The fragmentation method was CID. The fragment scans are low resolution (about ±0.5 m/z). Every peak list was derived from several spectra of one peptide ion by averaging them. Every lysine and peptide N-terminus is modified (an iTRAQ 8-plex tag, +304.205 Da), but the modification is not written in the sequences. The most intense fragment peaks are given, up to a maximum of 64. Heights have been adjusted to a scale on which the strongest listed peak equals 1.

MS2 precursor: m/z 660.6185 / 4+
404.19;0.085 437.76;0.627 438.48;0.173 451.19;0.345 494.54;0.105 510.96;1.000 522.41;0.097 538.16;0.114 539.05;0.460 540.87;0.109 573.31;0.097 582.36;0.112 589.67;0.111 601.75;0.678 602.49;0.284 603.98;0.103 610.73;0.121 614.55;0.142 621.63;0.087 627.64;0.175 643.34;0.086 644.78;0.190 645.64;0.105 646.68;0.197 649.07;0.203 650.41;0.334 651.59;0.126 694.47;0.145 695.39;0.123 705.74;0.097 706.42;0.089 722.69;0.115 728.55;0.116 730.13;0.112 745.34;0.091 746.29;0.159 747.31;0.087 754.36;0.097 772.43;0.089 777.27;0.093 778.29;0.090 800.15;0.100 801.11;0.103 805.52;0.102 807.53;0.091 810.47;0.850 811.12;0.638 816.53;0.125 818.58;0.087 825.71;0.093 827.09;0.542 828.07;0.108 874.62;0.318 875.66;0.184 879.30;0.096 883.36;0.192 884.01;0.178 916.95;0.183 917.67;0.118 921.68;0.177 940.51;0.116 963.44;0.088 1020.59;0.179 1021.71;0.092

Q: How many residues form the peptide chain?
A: A total of 15 residues.

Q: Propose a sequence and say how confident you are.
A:
#1 ELFINVPWWYIPYYK | 99%

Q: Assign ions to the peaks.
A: y4^2 = 437.76, y1 = 451.19, y2 = 614.55, b3 = 694.47, b4 = 807.53, y9^2 = 810.47, b10^2 = 827.09, y4 = 874.62, y4+i = 875.66, b5 = 921.68, b6 = 1020.59, b6+i = 1021.71

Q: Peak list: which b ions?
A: b3, b4, b5, b6 and b10.